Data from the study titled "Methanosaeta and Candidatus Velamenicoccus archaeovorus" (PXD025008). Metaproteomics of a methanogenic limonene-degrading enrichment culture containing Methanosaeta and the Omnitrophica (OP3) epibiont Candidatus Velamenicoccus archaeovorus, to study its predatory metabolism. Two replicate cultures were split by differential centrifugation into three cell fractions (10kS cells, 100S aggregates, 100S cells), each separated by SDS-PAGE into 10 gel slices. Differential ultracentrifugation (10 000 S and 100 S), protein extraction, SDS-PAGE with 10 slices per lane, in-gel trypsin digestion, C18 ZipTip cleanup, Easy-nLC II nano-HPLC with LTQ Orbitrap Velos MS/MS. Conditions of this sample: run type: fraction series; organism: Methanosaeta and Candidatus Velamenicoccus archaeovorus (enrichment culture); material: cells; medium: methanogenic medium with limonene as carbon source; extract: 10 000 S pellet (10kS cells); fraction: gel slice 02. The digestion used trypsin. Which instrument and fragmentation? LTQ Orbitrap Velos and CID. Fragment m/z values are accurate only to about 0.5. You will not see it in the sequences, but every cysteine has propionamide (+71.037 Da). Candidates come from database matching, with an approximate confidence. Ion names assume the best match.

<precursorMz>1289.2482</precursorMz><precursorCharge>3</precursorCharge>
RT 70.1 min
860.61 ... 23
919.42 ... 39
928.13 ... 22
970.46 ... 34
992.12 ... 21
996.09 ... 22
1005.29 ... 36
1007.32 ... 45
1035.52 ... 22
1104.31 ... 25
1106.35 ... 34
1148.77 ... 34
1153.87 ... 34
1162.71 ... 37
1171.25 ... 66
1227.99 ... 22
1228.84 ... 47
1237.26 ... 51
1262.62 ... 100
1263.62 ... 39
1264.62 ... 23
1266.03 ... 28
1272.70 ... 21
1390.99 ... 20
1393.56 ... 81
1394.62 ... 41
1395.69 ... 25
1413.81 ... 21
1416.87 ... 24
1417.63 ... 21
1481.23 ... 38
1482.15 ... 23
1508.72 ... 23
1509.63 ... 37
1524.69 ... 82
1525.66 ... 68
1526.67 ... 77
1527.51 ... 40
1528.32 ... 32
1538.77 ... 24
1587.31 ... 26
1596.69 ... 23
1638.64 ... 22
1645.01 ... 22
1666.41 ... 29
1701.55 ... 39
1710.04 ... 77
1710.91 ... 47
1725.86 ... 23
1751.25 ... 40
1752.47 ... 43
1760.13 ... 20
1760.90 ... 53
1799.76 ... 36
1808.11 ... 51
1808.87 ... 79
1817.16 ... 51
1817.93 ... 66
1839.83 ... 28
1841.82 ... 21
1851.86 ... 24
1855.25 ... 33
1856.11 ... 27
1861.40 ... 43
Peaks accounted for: 1262.62 [y11] | 1524.69 [y13] | 1393.56 [y12] | 1526.67 [b13] | 1710.04 [b30²⁺] | 1525.66 [y13 iso1] | 1817.16 [b32²⁺] | 1237.26 [b22²⁺] | 1394.62 [y12 iso1] | 1527.51 [b13 iso1] | 1263.62 [y11 iso1] | 1481.23 [b26²⁺] | 1148.77 [y10] | 1839.83 [y16] | 1416.87 [b25²⁺] | 1538.77 [b27²⁺] | 1508.72 [b13-H2O] | 1035.52 [b9-H2O] | 928.13 [b16²⁺] | 1227.99 [b22-H2O²⁺] | 1413.81 [b12] | 1760.13 [b31²⁺]
Possible sequences:
#1 DVSENTEYDKMTIQTVTADSIMMNNEDNDITLSK (probable)
Calculated monoisotopic mass: 3864.7227 Da
Mass error: +0.0 ppm
Bond coverage: 14 of 33
Neutral mass: 3864.723 Da